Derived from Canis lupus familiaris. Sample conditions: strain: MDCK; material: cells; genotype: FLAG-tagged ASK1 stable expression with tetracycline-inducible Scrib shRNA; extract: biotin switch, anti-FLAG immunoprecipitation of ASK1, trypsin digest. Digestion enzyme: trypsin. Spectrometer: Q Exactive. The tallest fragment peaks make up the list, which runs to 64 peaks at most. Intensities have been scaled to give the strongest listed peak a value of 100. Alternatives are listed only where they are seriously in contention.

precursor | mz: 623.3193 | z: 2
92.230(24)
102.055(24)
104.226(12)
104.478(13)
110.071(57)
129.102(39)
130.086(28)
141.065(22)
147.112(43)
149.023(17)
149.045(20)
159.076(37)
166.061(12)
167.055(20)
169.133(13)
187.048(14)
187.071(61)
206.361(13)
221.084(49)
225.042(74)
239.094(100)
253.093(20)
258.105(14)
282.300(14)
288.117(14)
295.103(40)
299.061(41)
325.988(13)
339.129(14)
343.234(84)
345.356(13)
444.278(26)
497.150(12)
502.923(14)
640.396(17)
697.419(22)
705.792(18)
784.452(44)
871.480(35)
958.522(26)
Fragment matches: {"147.112": "y1", "343.234": "y3", "444.278": "y4", "640.396": "y6", "697.419": "y7", "784.452": "y8", "871.480": "y9", "958.522": "y10", "187.071": "b2", "288.117": "b3", "129.102": "y1-H2O", "130.086": "y1-NH3", "159.076": "a2", "102.055": "imm(E)"}
First choice: GETSSSGPVTPVK
How sure: secure
Mods: none
Elemental formula: C52H88N14O21
Calculated monoisotopic mass: 1244.6248 Da
Precursor error: -0.6 ppm
Explained intensity: 43%
Bond coverage: 9 of 12
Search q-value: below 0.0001
Protein: Golgin A3 (GOLGA3, A0A8C0PBI3)
Protein's organism: Canis lupus
Neutral mass: 1244.624 Da
Residues whose order the peaks leave open: G1-E2, P8-V9, P11-V12